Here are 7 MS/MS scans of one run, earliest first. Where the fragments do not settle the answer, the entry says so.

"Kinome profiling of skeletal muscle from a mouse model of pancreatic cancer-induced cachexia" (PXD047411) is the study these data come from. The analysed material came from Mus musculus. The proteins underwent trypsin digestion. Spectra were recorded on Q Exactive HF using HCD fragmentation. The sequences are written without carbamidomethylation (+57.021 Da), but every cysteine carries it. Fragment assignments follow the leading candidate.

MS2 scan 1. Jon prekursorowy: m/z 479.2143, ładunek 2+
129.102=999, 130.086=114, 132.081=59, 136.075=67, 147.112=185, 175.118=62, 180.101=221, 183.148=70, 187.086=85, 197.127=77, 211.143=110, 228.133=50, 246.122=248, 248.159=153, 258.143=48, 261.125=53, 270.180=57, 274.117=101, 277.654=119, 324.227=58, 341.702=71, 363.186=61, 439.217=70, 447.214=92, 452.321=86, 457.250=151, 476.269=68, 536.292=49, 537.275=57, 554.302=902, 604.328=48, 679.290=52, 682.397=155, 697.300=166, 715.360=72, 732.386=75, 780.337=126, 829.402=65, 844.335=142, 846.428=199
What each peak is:
129.102 y1-H2O
130.086 y1-NH3
136.075 Y immonium
147.112 y1
197.127 b2-CH4SO
258.143 y2-H2O
261.125 b2
439.217 y3
447.214 precursor-CH4SO^2
679.290 y5-H2O
697.300 y5
780.337 y6-CH4SO
844.335 y6
Match: LM[Oxidation]EEYEK
Probability: 0.99
Formula: C41H64N8O16S; Monoisotopic mass: 956.4161 Da; Source protein: Alpha-actinin-3 (Actn3, O88990)

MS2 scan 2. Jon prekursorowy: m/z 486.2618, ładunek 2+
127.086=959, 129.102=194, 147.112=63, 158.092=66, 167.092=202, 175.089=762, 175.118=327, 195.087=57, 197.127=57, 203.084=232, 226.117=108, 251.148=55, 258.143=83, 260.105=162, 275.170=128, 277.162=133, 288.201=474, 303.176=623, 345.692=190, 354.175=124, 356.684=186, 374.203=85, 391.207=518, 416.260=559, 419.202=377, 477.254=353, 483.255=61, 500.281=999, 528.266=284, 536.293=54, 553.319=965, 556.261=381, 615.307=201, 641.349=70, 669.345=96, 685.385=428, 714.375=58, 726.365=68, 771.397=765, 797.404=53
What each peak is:
158.092 y1-NH3
175.118 y1
197.127 a2
277.162 y5^2
303.176 y3
345.692 y6^2
374.203 y7^2
391.207 a4
416.260 y4
419.202 b4
477.254 precursor-H2O^2
528.266 a5
536.293 y5-NH3
553.319 y5
556.261 b5
641.349 a6
669.345 b6
726.365 b7
797.404 b8
Match: [Gln->pyro-Glu]-QLGHHIGAR
Probability: 0.99
Formula: C42H66N16O11; Monoisotopic mass: 970.5097 Da; Source protein: Nebulin (Neb, A0A571BF58)
Apparently also in the isolation window: AMGVDPQQK, charge 2, m/z 487.24; its peaks: y1 147.112, b2 203.084, b3 260.105, y2 275.170, y4 500.281, y5 615.307, y6 714.375, y7 771.397

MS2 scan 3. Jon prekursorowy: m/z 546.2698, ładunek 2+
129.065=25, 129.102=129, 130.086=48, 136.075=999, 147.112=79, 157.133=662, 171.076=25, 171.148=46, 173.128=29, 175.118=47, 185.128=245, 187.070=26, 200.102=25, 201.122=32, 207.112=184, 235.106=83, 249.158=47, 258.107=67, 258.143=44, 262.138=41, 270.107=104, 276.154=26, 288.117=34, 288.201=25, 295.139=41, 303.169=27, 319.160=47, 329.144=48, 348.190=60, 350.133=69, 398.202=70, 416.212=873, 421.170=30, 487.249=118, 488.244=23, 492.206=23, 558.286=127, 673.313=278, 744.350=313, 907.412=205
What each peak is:
129.102 y1-H2O
130.086 y1-NH3
136.075 Y immonium
147.112 y1
157.133 a2
185.128 b2
187.070 internal AD
207.112 internal YA-CO
235.106 internal YA
258.107 internal ADA
262.138 y2
270.107 internal PGD
319.160 y3
329.144 internal ADAA
348.190 b3
350.133 internal YAD
398.202 y4-H2O
416.212 y4
421.170 internal YADA
487.249 y5
558.286 y6
673.313 y7
744.350 y8
907.412 y9
Match: ALYADAAPGDK
Probability: 0.99
Formula: C48H74N12O17; Monoisotopic mass: 1090.5295 Da; Source protein: Isoform 2 of Sarcalumenin (Srl, Q7TQ48-1)

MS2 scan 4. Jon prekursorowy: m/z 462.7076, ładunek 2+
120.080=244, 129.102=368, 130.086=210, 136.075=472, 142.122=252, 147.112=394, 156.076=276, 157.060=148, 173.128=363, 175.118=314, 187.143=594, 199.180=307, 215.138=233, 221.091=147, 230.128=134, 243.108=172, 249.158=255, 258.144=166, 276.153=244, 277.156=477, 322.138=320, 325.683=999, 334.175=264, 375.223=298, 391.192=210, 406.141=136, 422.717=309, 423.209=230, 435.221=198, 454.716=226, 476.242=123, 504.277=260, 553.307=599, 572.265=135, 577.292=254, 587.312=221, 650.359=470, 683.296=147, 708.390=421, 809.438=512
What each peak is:
129.102 y1-H2O
130.086 y1-NH3
147.112 y1
Match: SDLEWM[Oxidation]K
Probability: 0.60

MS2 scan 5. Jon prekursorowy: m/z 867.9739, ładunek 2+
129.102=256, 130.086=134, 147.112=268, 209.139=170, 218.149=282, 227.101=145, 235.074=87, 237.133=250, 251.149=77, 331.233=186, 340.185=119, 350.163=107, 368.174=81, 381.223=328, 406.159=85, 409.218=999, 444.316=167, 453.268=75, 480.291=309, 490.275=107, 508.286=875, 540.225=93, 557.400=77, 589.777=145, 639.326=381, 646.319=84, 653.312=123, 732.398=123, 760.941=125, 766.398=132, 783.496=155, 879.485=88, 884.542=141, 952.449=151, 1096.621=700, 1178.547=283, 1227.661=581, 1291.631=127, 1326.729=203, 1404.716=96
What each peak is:
129.102 y1-H2O
130.086 y1-NH3
147.112 y1
209.139 internal HV-CO
218.149 y2
227.101 internal PE
237.133 internal HV
251.149 internal IH
331.233 y3
340.185 internal PEI
368.174 internal HVM
381.223 a4
409.218 b4
444.316 y4
453.268 internal PEIL
480.291 a5
490.275 b5-H2O
508.286 b5
540.225 internal PDTPE
557.400 y5
589.777 b11^2
639.326 b6
646.319 b12^2
653.312 internal PDTPEI
732.398 y13^2
783.496 y7
884.542 y8
952.449 b9
1096.621 y10
1178.547 b11
1227.661 y11
1291.631 b12
1326.729 y12
1404.716 b13
Match: ASIHVMPDTPEILLAK
Probability: 0.99
Formula: C78H131N19O23S; Monoisotopic mass: 1733.9386 Da; Source protein: Nebulin (Neb, A0A571BF58)

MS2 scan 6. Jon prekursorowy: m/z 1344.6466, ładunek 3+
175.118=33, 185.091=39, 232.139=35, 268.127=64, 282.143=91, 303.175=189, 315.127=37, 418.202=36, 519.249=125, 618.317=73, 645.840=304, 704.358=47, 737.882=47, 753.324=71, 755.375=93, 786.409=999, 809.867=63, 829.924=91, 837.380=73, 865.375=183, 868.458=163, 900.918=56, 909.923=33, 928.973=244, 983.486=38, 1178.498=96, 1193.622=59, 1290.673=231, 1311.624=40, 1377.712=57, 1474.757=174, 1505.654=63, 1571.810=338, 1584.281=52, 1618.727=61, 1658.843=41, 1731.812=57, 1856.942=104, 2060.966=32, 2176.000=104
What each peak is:
175.118 y1
185.091 internal PS
232.139 y2
282.143 internal SPP
303.175 y3
315.127 b3
418.202 y4
519.249 y5
618.317 y6
645.840 y12^2
737.882 y14^2
753.324 b15^2
755.375 y7
786.409 y15^2
809.867 b16^2
829.924 y16^2
837.380 a9
865.375 b9
868.458 y8
900.918 b18-H2O^2
909.923 b18^2
928.973 y18^2
983.486 y9
1178.498 b12
1193.622 y11
1290.673 y12
1377.712 y13
1474.757 y14
1505.654 b15
1571.810 y15
1584.281 y30^2
1618.727 b16
1658.843 y16
1731.812 b17
1856.942 y18
2060.966 b20
2176.000 b21
Match: AENEAGVGHPSEPTEILSIEDPTSPPSPPLDLHVTDAGR
Probability: 0.99
Formula: C173H271N47O64; Monoisotopic mass: 4030.9396 Da; Source protein: Titin (Ttn, A2ASS6)

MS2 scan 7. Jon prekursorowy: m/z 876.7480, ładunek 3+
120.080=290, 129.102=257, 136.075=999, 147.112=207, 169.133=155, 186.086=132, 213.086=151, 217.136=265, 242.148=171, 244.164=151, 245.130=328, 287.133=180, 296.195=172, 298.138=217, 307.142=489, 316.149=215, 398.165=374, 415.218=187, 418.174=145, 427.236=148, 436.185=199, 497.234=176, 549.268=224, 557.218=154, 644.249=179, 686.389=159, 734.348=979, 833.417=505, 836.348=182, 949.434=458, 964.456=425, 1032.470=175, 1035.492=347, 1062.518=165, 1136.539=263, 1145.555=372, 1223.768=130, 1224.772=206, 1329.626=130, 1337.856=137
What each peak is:
129.102 y1-H2O
136.075 Y immonium
147.112 y1
186.086 internal GQ
217.136 a2
242.148 internal LQ
245.130 b2
307.142 y2
418.174 y3-H2O
436.185 y3
549.268 y4
557.218 internal PSDAGE
686.389 b6
734.348 y6
833.417 y7
964.456 y8
1035.492 y9
1136.539 y10
1329.626 b13
Match: LMLQSISPSDAGEYTAMVGQLECK
Probability: 0.99
Formula: C111H182N28O39S3; Monoisotopic mass: 2627.2281 Da; Source protein: Titin (Ttn, A2ASS6)